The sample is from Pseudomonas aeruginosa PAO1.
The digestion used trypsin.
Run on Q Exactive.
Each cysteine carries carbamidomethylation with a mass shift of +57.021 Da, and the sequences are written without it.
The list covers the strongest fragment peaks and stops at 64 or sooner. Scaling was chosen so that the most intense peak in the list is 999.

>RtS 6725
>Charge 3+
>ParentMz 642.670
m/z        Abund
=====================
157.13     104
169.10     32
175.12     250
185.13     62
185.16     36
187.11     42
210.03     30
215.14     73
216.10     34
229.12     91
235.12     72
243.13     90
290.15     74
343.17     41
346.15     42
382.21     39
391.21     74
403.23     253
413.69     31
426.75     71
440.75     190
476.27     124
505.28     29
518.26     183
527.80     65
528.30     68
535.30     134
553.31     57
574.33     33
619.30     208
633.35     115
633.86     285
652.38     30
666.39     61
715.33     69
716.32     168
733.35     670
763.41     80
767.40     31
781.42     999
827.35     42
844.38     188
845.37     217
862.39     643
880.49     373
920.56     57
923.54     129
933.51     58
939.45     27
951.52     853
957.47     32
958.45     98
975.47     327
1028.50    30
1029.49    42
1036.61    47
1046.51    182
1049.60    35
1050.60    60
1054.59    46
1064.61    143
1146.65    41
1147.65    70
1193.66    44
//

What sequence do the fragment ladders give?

Taking the precursor at m/z 642.670 with its charge of 3+, we get a neutral mass of 1924.988 Da.

Reading from the C-terminal end, the y series starts at water plus a proton (19.018):
y1 175.12: +156.10 = R
y2 290.15: +115.03 = D
y3 403.23: +113.08 = L/I
y4 518.26: +115.03 = D
y5 619.30: +101.04 = T
y6 733.35: +114.05 = N
y7 862.39: +129.04 = E
y8 975.47: +113.08 = L/I
y9 1046.51: +71.04 = A
End of the y ladder to MH+: 879.49 = a gap of unknown composition

With a proton (1.007) as the starting point, the b ladder from the N-terminus reads:
b? 343.17: +342.16 = maybe R + W; order not shown
b? 553.31: +210.14 = maybe L/I + P; order not shown
b? 666.39: +113.08 = L/I
b? 781.42: +115.03 = D
b? 880.49: +99.07 = V
b? 951.52: +71.03 = A
b? 1064.61: +113.09 = L/I
b? 1193.66: +129.05 = E

That gives [342.16 Da][210.14 Da]LDVALENTDLDR; these steps do not settle the rest. Read L as L or I.

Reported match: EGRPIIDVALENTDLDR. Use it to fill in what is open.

EGR accounts for the 342.16 gap (calc. 342.165).
PI accounts for the 210.14 gap (calc. 210.137).
Its calculated mass is 1924.985 Da, and the precursor gives 1924.988.

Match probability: 0.99
Annotated peaks: 175.12 -> y1, 290.15 -> y2, 403.23 -> y3, 518.26 -> y4, 619.30 -> y5, 733.35 -> y6, 862.39 -> y7, 975.47 -> y8, 1046.51 -> y9, 343.17 -> b3, 553.31 -> b5, 666.39 -> b6, 781.42 -> b7, 391.21 -> b7(2+), 880.49 -> b8, 440.75 -> b8(2+), 951.52 -> b9, 476.27 -> b9(2+), 1064.61 -> b10, 1193.66 -> b11, 715.33 -> y6-H2O, 716.32 -> y6-NH3, 844.38 -> y7-H2O, 845.37 -> y7-NH3, 958.45 -> y8-NH3, 1028.50 -> y9-H2O, 1029.49 -> y9-NH3, 535.30 -> b5-H2O, 763.41 -> b7-H2O, 382.21 -> b7-H2O(2+), 933.51 -> b9-H2O, 923.54 -> a9, 157.13 -> AL-CO internal, 185.13 -> AL internal, 215.14 -> LE-CO internal, 216.10 -> NT internal, 229.12 -> ID internal, 243.13 -> LE internal